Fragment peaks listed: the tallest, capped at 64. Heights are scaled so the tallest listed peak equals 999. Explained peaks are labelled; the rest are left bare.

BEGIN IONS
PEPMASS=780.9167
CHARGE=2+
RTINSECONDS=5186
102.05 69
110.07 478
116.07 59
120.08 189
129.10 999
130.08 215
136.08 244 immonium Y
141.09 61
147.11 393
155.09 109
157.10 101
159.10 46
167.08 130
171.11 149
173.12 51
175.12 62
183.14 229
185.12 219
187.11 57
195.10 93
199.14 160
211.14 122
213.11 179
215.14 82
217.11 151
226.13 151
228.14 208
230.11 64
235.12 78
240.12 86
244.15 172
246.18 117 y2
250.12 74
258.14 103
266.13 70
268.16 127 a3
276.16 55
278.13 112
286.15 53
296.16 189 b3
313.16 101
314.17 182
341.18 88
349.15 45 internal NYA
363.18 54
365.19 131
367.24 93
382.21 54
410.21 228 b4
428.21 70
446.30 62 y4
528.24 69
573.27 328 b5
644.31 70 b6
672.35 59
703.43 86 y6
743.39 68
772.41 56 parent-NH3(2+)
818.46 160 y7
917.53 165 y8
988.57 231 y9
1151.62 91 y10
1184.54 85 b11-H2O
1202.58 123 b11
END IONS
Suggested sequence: (pyro)-QALNYAVDKESIVK - 99%
Modified residues: cyclisation to pyroglutamate on the N-terminus
Monoisotopic mass: 1559.8195 Da
Precursor error: -0.4 ppm
Share of listed intensity explained: 27%
Measured neutral mass: 1559.819 Da

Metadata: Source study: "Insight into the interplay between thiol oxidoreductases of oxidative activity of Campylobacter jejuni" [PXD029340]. Biological source: Campylobacter jejuni subsp. jejuni 81116. The sample: strain: 81116; genome: CP000814; material: cells; extract: periplasmic proteins (osmotic shock, TCA precipitation); medium: BHI with 5% fetal bovine serum; time: 16-18 h; setting: microaerobic, 37 °C. Enzyme used for proteolysis: trypsin. The mass spectrometer used for acquisition was Q Exactive.